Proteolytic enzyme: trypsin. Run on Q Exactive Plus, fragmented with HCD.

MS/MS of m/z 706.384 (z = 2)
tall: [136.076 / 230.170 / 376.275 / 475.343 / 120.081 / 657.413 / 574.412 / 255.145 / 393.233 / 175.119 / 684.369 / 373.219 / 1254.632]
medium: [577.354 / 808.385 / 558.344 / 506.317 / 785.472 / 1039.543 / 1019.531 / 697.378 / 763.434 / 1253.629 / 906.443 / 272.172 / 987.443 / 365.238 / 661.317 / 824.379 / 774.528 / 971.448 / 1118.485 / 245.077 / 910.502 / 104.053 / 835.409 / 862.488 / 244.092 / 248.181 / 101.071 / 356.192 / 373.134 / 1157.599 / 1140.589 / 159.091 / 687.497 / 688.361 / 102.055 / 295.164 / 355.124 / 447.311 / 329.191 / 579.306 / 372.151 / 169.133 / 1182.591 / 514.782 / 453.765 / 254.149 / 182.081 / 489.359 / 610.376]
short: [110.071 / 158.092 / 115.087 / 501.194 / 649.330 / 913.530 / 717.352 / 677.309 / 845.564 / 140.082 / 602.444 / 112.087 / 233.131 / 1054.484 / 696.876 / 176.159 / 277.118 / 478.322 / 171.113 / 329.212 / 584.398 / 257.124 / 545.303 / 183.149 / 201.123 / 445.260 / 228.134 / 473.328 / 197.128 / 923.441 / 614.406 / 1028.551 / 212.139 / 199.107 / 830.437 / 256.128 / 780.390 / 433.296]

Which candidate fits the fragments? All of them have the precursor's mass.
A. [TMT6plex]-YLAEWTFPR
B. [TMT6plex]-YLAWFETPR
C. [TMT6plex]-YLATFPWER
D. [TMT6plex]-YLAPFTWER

The answer is B. Matched b and y ion counts: 9 for A, 14 for B, 7 for C and 7 for D.

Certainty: 99%
What each peak is:
175.12 → y1
272.17 → y2
373.22 → y3
649.33 → y5
835.41 → y6
906.44 → y7
1019.53 → y8
393.23 → b1
506.32 → b2
577.35 → b3
763.43 → b4
910.50 → b5
1039.54 → b6
1140.59 → b7
158.09 → y1-NH3
255.15 → y2-NH3
356.19 → y3-NH3
365.24 → a1
478.32 → a2
697.38 → prec-H2O++
102.06 → E immonium
112.09 → R-NH3 immonium
120.08 → F immonium
136.08 → Y immonium
159.09 → W immonium
230.17 → cleaved tag